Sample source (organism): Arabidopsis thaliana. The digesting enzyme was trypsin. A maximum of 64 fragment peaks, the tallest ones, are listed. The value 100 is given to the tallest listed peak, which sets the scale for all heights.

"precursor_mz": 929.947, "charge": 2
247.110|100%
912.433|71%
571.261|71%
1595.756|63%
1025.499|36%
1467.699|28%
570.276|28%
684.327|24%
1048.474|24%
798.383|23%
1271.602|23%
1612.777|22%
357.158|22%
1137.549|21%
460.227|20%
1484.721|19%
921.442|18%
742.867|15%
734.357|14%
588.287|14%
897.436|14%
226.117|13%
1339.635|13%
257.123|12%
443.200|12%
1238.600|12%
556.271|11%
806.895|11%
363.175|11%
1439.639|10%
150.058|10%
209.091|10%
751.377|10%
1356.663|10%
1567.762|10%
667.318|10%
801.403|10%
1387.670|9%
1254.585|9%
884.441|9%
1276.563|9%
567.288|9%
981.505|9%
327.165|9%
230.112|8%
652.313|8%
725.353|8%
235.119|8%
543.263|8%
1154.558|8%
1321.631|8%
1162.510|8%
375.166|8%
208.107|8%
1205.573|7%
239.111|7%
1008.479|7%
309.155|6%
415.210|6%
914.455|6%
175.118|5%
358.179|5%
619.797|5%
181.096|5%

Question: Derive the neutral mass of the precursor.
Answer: Evaluating 2 × (m/z − 1.00728) gives 1857.879 Da.

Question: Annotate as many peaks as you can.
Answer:
150.058 → y1 +M
247.110 → y2 +P
375.166 → y3 +Q
1271.602 → y11
226.117 → b2 +QP
460.227 → b4 +PH
588.287 → b5 +Q
1154.558 → b10
1356.663 → b12 +TT
1484.721 → b13 +Q
742.867 → b13^2
1612.777 → b14 +Q
806.895 → b14^2
357.158 → y3-H2O
1254.585 → y11-NH3
208.107 → b2-H2O
209.091 → b2-NH3
443.200 → b4-NH3
570.276 → b5-H2O
571.261 → b5-NH3
912.433 → b8-NH3
1137.549 → b10-NH3
619.797 → b11-NH3^2
1339.635 → b12-NH3
1467.699 → b13-NH3
734.357 → b13-NH3^2
1595.756 → b14-NH3
798.383 → b14-NH3^2
230.112 → int QT
235.119 → int PH
257.123 → int QQ
309.155 → int PQT-H2O
327.165 → int PQT
363.175 → int PHQ
556.271 → int PQTTQ
567.288 → int PPFPQ
684.327 → int PQTTQQ

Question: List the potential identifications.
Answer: QPPHQPPFPQTTQQPM, very strong, 99%

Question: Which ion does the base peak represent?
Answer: Ion: y2. m/z: 247.110. Corresponds to the last 2 residues (PM), charge 1+.